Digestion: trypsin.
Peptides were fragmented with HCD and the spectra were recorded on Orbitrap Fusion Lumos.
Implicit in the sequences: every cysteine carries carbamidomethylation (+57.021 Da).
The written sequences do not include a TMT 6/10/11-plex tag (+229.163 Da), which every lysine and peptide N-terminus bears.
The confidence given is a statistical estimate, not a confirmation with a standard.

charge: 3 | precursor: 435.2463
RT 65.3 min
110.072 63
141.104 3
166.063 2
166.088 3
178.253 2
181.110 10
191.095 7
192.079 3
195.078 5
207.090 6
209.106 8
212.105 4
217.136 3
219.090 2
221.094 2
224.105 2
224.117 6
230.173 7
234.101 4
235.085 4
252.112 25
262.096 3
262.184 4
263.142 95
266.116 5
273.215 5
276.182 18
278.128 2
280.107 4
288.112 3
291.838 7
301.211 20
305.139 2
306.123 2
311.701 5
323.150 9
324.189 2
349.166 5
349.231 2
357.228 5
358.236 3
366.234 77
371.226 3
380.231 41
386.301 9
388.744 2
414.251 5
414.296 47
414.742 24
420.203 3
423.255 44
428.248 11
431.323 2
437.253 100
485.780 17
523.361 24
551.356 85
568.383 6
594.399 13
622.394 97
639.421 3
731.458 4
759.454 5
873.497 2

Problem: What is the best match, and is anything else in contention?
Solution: ALHAHNPAPF
How sure: almost certain
Close rivals: -

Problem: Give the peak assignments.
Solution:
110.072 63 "imm. H"
141.104 3 "unknown"
166.063 2 "unknown"
166.088 3 "y(1)"
178.253 2 "unknown"
181.110 10 "int(HA-CO)"
191.095 7 "unknown"
192.079 3 "unknown"
195.078 5 "unknown"
207.090 6 "unknown"
209.106 8 "int(HA)"
212.105 4 "int(NP)"
217.136 3 "unknown"
219.090 2 "unknown"
221.094 2 "unknown"
224.105 2 "unknown"
224.117 6 "int(HN-CO)"
230.173 7 "cleaved tag"
234.101 4 "unknown"
235.085 4 "unknown"
252.112 25 "int(HN)"
262.096 3 "unknown"
262.184 4 "unknown"
263.142 95 "y(2)"
266.116 5 "unknown"
273.215 5 "a(1)"
276.182 18 "b(3) 2+"
278.128 2 "unknown"
280.107 4 "unknown"
288.112 3 "unknown"
291.838 7 "unknown"
301.211 20 "b(1)"
305.139 2 "unknown"
306.123 2 "unknown"
311.701 5 "b(4) 2+"
323.150 9 "int(AHN)"
324.189 2 "unknown"
349.166 5 "int(HNP)"
349.231 2 "unknown"
357.228 5 "unknown"
358.236 3 "unknown"
366.234 77 "unknown"
371.226 3 "b(5)-H2O 2+"
380.231 41 "b(5) 2+"
386.301 9 "a(2)"
388.744 2 "unknown"
414.251 5 "unknown"
414.296 47 "b(2)"
414.742 24 "unknown"
420.203 3 "int(AHNP)"
423.255 44 "unknown"
428.248 11 "b(6)-H2O 2+"
431.323 2 "unknown"
437.253 100 "b(6) 2+"
485.780 17 "b(7) 2+"
523.361 24 "a(3)"
551.356 85 "b(3)"
568.383 6 "unknown"
594.399 13 "a(4)"
622.394 97 "b(4)"
639.421 3 "unknown"
731.458 4 "a(5)"
759.454 5 "b(5)"
873.497 2 "b(6)"

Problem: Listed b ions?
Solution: b1, b2, b3, b4, b5, b6 and b7.

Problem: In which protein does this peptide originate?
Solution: aminodeoxychorismate synthase (Dhaf_4443, B8FVP6), residues 495 to 504.